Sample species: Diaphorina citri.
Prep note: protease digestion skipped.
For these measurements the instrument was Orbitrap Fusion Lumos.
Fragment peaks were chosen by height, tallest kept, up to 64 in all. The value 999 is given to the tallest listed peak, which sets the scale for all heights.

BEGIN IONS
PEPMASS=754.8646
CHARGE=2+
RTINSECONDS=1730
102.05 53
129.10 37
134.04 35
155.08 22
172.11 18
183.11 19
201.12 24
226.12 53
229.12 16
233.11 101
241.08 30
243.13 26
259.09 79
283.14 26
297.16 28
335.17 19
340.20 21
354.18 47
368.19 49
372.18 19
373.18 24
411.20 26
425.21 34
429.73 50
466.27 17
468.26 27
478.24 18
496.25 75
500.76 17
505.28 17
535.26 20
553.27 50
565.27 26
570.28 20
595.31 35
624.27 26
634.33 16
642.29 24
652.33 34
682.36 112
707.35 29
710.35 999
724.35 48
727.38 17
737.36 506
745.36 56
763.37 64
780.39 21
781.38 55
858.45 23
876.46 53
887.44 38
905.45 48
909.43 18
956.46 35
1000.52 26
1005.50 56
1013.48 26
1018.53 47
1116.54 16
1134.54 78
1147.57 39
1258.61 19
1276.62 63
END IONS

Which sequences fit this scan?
{"AAPGAGAGPGPTIEEVD": "near certain, 99%"}

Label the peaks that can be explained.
[(233.11, "y2"), (496.25, "b7"), (1276.62, "b15"), (102.05, "imm(E)"), (226.12, "internal APG"), (553.27, "b8"), (368.19, "b5"), (905.45, "b12"), (354.18, "internal PGAGA"), (1018.53, "b13"), (1147.57, "b14"), (887.44, "b12-H2O"), (134.04, "y1"), (595.31, "internal PGPTIE"), (956.46, "y9"), (425.21, "b6"), (707.35, "b10"), (297.16, "b4"), (468.26, "a7"), (1000.52, "b13-H2O"), (1013.48, "y10"), (411.20, "internal PGAGAG"), (283.14, "internal PGAG"), (340.20, "a5"), (570.28, "internal PTIEE"), (535.26, "b8-H2O"), (1258.61, "b15-H2O"), (372.18, "internal IEE"), (478.24, "b7-H2O"), (466.27, "internal PGPTI")]

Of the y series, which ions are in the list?
y1, y2, y9 and y10.

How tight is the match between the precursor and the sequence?
The theoretical value, m/z 754.8650, yields a relative error of -0.5 ppm.